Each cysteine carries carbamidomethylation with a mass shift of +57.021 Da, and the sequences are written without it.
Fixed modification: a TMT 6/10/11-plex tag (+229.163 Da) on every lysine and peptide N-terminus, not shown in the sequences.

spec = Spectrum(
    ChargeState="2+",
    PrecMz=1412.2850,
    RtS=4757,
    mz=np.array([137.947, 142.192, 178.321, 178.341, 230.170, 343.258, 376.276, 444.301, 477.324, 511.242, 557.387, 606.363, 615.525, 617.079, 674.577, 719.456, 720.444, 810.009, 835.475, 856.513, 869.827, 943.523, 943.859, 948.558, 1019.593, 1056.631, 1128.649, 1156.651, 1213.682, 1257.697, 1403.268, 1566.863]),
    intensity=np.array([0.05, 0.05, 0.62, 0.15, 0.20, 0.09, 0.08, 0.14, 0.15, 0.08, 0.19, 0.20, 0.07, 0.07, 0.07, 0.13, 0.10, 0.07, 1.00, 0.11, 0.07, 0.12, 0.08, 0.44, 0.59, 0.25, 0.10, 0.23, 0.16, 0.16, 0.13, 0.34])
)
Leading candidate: LTLYDIAHTPGVAADLSHIETK (0.99)
PTMs: only the fixed ones
Precursor error: -1.0 ppm
Matched intensity: 74%
Cleavages seen: 16 of 21
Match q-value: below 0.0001
Protein: Malate dehydrogenase, mitochondrial (MDH2, P40926)
Location: 53-74
Protein's organism: Homo sapiens
Observed mass: 2822.555 Da
Order taken from the database: P10-D15
Ion assignments: 835.48 -> b5 | 1019.59 -> b7 | 948.56 -> b6 | 1566.86 -> y13 | 1056.63 -> y7 | 1156.65 -> b8 | 606.36 -> y3 | 230.17 -> cleaved tag | 557.39 -> b3 | 1257.70 -> b9 | 477.32 -> y2 | 444.30 -> b2 | 1403.27 -> p-H2O++ | 719.46 -> y4 | 943.52 -> y6 | 856.51 -> y5 | 720.44 -> b4 | 343.26 -> b1 | 376.28 -> y1

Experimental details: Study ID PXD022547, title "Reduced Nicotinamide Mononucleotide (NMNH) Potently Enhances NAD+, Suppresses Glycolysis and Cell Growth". Sampled organism(s): Homo sapiens. Conditions of this sample: material: cultured cells. Protease: trypsin. Instrument: Orbitrap Fusion Lumos, HCD.